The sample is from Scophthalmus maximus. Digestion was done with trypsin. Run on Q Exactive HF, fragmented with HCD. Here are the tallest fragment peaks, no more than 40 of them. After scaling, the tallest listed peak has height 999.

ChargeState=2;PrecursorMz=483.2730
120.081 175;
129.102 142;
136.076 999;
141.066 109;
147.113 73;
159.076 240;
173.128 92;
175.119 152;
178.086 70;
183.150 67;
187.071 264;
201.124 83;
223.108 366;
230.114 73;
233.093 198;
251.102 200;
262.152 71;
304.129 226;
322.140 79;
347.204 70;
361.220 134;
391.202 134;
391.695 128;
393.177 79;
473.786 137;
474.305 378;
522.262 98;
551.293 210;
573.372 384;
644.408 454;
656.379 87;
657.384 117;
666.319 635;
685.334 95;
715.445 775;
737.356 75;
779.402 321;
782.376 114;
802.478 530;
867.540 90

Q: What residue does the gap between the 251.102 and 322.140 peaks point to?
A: The gap is 71.038, which matches alanine (A), residue mass 71.037.

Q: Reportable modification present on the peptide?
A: No, none.

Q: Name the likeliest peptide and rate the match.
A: YSAAVLVSR
Estimated confidence: confident, 99%

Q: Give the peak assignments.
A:
m/z 136.076: immonium Y
m/z 141.066: internal-SA-18
m/z 159.076: internal-SA
m/z 175.119: y1
m/z 223.108: a2
m/z 230.114: internal-SAA
m/z 233.093: b2-18
m/z 251.102: b2
m/z 262.152: y2
m/z 304.129: b3-18
m/z 322.140: b3
m/z 361.220: y3
m/z 393.177: b4
m/z 474.305: y4
m/z 573.372: y5
m/z 644.408: y6
m/z 715.445: y7
m/z 802.478: y8

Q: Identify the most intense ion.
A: The annotation at m/z 136.076 is immonium Y, which stands for the immonium ion of tyrosine.

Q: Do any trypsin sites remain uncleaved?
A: No missed sites.

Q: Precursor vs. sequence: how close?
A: The deviation from the calculated m/z of 483.2744 is -2.8 ppm.